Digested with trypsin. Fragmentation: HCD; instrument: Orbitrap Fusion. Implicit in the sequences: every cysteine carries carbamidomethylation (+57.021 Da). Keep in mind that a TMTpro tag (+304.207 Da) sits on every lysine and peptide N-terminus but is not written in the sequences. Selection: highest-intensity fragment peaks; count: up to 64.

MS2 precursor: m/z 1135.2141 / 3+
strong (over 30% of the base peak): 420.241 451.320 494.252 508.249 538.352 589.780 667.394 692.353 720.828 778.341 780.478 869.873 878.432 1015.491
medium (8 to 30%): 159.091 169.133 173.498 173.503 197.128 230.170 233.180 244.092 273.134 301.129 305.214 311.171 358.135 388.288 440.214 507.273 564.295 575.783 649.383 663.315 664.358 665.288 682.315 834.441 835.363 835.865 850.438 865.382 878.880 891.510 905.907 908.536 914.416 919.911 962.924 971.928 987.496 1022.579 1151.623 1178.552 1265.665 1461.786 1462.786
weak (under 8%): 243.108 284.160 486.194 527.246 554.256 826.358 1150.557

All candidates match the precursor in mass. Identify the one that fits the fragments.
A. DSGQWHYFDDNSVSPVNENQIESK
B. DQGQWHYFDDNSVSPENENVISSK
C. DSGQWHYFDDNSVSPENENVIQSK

The answer is A. Tally of matched b and y ions: 24 for A, 3 for B and 18 for C.

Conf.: 99%
Fragment matches:
159.091  immonium W
169.133  internal-PV-CO
197.128  internal-PV
243.108  internal-NQ
244.092  internal-NE
273.134  internal-HY-CO
284.160  internal-VSP
301.129  internal-HY
305.214  cleaved tag
311.171  internal-PVN
358.135  internal-NEN
420.241  b1
440.214  internal-PVNE
451.320  y1
486.194  internal-NENQ
507.273  b2
508.249  b6²⁺
538.352  y2
554.256  internal-PVNEN
564.295  b3
589.780  b7²⁺
649.383  y3-H2O
663.315  b8²⁺
664.358  a4
667.394  y3
682.315  internal-PVNENQ
692.353  b4
720.828  b9²⁺
778.341  b10²⁺
780.478  y4
826.358  b11-H2O²⁺
835.363  b11²⁺
835.865  b11²⁺ M+1
850.438  a5
869.873  b12-H2O²⁺
878.432  b5
878.880  b12²⁺
891.510  y5-NH3
908.536  y5
962.924  b14-H2O²⁺
971.928  b14²⁺
987.496  a6
1015.491  b6
1022.579  y6
1150.557  a7
1151.623  y7
1178.552  b7
1265.665  y8
1461.786  y10
1462.786  y10 M+1